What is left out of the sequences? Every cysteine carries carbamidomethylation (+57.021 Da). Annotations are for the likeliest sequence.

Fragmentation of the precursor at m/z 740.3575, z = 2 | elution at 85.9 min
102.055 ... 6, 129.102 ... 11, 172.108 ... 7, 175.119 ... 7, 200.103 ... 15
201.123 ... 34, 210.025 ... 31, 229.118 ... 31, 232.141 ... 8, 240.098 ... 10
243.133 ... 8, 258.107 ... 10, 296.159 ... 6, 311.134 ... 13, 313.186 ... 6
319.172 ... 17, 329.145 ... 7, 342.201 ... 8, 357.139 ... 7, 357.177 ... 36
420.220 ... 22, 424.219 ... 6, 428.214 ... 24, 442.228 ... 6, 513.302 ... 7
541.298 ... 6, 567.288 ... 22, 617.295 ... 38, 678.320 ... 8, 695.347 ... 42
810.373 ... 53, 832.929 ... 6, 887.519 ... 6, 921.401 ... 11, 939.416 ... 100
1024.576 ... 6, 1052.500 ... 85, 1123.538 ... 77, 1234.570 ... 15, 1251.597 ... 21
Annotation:
imm(E): 102.06
QA-CO internal: 172.11
y1: 175.12
QA internal: 200.10
a2: 201.12
b2: 229.12
y2: 232.14
EQ-H2O internal: 240.10
LE internal: 243.13
EQ internal: 258.11
EQA-H2O internal: 311.13
QAL internal: 313.19
y3: 319.17
EQA internal: 329.15
b3: 357.18
y4: 420.22
b4: 428.21
EQAL internal: 442.23
a5: 513.30
b5: 541.30
y5: 567.29
y11-H2O^2+: 617.30
y6-NH3: 678.32
y6: 695.35
y7: 810.37
y8-H2O: 921.40
y8: 939.42
y9: 1052.50
y10: 1123.54
y11-NH3: 1234.57
y11: 1251.60
Best match: VEQALEDQFTSGR 99%
Mods: none; Elemental formula: C62H98N18O24; Calculated mass: 1478.7001 Da; Precursor mass error: +0.2 ppm; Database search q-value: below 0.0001; Taxon: Drosophila melanogaster; Observed mass: 1478.700 Da

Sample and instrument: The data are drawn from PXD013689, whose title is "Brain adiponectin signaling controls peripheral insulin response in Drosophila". Species of origin: Drosophila melanogaster. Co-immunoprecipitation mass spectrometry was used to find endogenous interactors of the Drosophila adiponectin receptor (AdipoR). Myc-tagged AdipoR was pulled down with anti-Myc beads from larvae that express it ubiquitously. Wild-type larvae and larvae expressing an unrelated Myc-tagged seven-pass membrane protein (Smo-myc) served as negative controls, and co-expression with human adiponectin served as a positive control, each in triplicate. Sample conditions: material: whole larvae lysate; extract: anti-Myc immunoprecipitation. For digestion, trypsin was used. The instrument was Q Exactive.